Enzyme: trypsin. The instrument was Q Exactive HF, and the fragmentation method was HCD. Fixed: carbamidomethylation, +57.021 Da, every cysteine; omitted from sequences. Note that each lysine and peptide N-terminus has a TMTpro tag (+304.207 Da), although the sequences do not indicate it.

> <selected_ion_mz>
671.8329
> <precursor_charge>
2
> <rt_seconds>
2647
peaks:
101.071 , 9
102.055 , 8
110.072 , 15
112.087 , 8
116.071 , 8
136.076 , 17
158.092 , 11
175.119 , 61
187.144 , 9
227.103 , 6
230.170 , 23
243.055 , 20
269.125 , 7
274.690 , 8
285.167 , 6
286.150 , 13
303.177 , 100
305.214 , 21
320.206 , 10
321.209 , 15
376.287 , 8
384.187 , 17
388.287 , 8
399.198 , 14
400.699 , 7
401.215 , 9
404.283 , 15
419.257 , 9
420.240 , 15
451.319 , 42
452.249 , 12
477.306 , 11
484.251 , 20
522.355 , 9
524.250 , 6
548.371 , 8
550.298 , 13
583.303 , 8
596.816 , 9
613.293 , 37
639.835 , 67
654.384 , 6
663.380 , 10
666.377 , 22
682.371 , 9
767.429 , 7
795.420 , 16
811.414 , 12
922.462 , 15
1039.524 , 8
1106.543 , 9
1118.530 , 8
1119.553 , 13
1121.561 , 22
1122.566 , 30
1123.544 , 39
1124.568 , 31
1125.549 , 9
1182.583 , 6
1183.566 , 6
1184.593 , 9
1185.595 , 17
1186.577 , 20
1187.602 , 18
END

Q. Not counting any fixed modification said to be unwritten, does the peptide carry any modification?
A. Yes, it bears oxidation on M5.

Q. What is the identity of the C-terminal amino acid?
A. Arginine (R)

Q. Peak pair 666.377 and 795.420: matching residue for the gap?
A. The spacing comes out at 129.043. That corresponds to glutamate (E), residue mass 129.043.

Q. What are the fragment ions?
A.
prec-CH4SO++	639.835
y1	175.119
y5-CH4SO	613.293
b3	666.377
whole tag	305.214
y4-CH4SO	484.251
y3-NH3	384.187
b4	795.420
b1	404.283
y2-H2O	286.150
y1-NH3	158.092
y3	401.215
imm. R-NH3	112.087
a1	376.287
imm. E	102.055
a4	767.429

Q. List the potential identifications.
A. VFDEM[+15.9949]PER
Estimated confidence: confident, 99%

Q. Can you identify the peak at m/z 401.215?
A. m/z 401.215 is identified as y3, representing the last 3 residues (PER), charge 1+.

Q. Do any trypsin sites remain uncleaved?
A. No.

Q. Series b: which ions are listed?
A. b1, b3 and b4.